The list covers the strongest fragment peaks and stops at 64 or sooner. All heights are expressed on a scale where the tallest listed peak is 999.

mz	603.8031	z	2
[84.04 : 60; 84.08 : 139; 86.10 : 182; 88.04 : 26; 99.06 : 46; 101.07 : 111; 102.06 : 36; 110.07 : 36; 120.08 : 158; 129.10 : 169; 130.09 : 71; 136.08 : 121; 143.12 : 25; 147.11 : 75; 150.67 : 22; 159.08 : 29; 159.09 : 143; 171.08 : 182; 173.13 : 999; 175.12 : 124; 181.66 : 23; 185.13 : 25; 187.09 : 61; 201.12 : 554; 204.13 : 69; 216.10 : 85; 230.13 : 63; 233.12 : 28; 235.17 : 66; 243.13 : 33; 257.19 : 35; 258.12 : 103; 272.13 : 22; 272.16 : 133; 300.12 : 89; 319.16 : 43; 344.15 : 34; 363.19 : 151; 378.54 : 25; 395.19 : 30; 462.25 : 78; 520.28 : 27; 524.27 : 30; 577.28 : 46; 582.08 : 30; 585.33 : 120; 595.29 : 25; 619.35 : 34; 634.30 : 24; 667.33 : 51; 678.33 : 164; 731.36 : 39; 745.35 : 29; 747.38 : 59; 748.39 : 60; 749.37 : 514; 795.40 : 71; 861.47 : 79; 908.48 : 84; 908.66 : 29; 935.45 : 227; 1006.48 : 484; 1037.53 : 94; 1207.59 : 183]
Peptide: TVAWATDVSEK - 99%
Modifications: none
Explained intensity: 62%
Backbone bonds with an ion: 8 of 10
Cleavage: one end was not made by the enzyme
Stretches of unproven order: T1-V2, S9-E10
Peak identities:
immonium E-H2O	84.04
immonium K-NH3	84.08
immonium D	88.04
immonium E	102.06
y1-H2O	129.10
y1-NH3	130.09
y1	147.11
immonium W	159.09
a2	173.13
b2	201.12
internal-AW-CO	230.13
internal-AW	258.12
b3	272.16
y3	363.19
y4	462.25
y5	577.28
precursor-NH3++	595.29
y6	678.33
y7-H2O	731.36
b7	745.35
y7	749.37
y8	935.45
y9	1006.48

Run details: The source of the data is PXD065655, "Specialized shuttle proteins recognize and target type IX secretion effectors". organism=Flavobacterium johnsoniae. Sample conditions: strain: CJ1827 (streptomycin-resistant derivative of ATCC 17061); material: cell lysate; medium: Casitone Yeast Extract (CYE); extract: anti-GFP co-immunoprecipitation after DSSO cross-linking. Enzyme used for proteolysis: trypsin. Instrument: Q Exactive Plus. The software merged each recognised isotope cluster into one peak at charge 1.